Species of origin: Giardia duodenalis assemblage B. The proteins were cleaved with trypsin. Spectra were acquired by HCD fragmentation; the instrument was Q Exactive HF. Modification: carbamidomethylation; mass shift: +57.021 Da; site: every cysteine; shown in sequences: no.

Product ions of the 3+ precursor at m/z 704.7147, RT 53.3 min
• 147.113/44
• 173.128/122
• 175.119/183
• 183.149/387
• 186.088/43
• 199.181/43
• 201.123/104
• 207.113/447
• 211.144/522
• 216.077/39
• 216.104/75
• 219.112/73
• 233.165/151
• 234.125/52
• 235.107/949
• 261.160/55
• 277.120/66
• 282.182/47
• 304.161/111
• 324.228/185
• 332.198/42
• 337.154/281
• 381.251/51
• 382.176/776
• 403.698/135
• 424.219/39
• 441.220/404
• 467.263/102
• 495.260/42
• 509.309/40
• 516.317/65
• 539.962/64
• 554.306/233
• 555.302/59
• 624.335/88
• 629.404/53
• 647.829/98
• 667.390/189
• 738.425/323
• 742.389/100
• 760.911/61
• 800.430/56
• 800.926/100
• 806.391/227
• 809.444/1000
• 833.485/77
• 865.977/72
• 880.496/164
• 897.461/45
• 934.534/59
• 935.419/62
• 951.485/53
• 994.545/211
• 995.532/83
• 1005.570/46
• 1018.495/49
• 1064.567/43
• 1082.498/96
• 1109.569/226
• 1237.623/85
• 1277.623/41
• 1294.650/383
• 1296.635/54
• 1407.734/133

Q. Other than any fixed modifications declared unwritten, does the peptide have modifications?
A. Negative.

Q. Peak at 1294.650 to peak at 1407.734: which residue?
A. Measured gap 113.084 versus residue mass 113.084: a match to leucine or isoleucine (L/I).

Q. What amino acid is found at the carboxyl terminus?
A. Arginine, written R.

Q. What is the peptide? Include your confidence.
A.
1) YAFLPLLGQDNAAALIHER (very high)

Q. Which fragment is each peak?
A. 175.12 y1 | 304.16 y2 | 441.22 y3 | 554.31 y4 | 667.39 y5 | 738.43 y6 | 880.50 y8 | 994.55 y9 | 1109.57 y10 | 1237.62 y11 | 1294.65 y12 | 647.83 y12^2 | 1407.73 y13 | 760.91 y14^2 | 809.44 y15^2 | 865.98 y16^2 | 235.11 b2 | 382.18 b3 | 495.26 b4 | 1277.62 y12-17 | 800.43 y15-18^2 | 800.93 y15-17^2 | 207.11 a2 | 467.26 a4 | 183.15 int. LP-28 | 186.09 int. GQ | 211.14 int. LP | 219.11 int. AF | 233.17 int. FL-28 | 261.16 int. FL | 324.23 int. LPL | 332.20 int. AFL | 381.25 int. PLLG | 509.31 int. PLLGQ | 624.34 int. PLLGQD

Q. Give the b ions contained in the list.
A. b2, b3 and b4.

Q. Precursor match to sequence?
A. Taking 704.7127 as the calculated m/z, the error equals +2.8 ppm.